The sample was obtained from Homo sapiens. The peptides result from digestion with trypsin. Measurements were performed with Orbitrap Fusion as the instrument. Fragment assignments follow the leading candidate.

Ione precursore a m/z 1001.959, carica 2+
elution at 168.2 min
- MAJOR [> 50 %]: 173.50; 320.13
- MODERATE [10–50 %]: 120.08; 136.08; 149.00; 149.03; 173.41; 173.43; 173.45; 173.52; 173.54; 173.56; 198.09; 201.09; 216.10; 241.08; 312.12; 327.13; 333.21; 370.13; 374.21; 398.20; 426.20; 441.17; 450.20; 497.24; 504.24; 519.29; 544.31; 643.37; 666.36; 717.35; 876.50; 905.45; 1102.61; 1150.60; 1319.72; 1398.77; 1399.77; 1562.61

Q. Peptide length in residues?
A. 17 residues in total.

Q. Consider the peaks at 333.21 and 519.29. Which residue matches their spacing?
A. The residue mass of tryptophan (W) is 186.08, which matches the gap of 186.08.

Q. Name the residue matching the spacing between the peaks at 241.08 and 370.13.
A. A residue mass of 129.04, that of glutamate (E), matches the observed gap of 129.05.

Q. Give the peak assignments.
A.
y3 +VSK	333.21
y4 +W	519.29
y5 +F	666.36
y7 +PI	876.50
y9 +C(cm)I	1150.60
y12++ +DPA	717.35
b2 +(pyro)-QE	241.08
b3 +E	370.13
b4 +A	441.17
internal PIFWV	643.37
immonium F	120.08

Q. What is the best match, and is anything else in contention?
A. (pyro)-QEEAEDPAC(cm)IPIFWVSK
ID confidence: 0.99